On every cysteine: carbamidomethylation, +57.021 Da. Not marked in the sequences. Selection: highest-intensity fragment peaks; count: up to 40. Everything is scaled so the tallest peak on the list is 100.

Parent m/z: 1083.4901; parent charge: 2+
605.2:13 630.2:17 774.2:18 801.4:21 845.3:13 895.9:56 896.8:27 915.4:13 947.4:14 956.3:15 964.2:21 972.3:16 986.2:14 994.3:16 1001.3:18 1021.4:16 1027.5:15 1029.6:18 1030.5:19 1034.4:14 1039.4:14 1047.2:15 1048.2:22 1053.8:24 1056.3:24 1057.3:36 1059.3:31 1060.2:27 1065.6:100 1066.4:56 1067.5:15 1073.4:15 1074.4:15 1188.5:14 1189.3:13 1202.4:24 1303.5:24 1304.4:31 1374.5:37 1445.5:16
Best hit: LCGMTGTAATESAEFESIYK
Confidence: very likely, 90%
Mass error: -0.0 ppm
Share of listed intensity explained: 24%
Backbone bonds with an ion: 7 of 19
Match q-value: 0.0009
Ions assigned:
y(7): 915.4
y(8) +A: 986.2
y(9) +S: 1073.4
y(10) +E: 1202.4
y(11) +T: 1303.5
y(12) +A: 1374.5
y(13) +A: 1445.5
b(10): 964.2
y(9)-NH3: 1056.3
b(8)-H2O: 774.2
b(9)-H2O: 845.3

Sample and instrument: The enzyme used for digestion was trypsin. Fragmentation = CID. MS2 resolution: low (0.5 m/z tolerance).